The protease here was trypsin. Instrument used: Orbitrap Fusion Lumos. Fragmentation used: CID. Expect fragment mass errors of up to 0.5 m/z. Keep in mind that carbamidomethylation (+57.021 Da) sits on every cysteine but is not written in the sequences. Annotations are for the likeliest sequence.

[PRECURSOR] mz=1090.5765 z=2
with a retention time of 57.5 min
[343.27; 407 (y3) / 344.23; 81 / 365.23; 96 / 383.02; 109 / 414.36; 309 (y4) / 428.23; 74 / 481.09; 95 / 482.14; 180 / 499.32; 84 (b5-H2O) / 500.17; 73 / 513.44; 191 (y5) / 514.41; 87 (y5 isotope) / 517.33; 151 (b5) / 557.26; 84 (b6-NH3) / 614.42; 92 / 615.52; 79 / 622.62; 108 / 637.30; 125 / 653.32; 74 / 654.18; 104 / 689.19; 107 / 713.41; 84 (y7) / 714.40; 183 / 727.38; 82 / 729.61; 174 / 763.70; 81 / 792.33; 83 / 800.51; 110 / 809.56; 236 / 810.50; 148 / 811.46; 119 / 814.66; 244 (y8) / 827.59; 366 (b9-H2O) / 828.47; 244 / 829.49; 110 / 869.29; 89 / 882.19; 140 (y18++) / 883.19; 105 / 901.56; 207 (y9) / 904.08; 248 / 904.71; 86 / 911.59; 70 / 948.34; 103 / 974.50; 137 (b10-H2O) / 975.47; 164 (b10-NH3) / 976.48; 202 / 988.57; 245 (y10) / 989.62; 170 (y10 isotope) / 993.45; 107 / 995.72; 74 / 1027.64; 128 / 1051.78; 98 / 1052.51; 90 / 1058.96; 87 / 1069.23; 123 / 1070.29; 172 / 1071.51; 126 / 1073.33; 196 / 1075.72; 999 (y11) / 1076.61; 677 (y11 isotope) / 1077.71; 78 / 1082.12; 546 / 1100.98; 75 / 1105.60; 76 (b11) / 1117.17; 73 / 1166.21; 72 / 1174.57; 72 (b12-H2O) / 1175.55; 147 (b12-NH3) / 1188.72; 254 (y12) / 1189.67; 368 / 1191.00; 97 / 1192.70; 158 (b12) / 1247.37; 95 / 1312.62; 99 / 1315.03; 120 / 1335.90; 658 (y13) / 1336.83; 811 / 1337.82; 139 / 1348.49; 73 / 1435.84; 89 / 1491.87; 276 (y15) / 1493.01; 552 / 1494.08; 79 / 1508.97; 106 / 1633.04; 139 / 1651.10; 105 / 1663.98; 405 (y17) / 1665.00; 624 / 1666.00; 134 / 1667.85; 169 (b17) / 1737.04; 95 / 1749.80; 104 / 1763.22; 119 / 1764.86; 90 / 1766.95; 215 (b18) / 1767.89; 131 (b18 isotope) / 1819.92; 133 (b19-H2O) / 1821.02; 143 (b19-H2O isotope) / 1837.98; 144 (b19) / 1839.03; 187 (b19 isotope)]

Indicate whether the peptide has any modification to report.
None to report.

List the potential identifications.
QTSTVGDGVFLSSSTTVVAPVK (prob. 99%)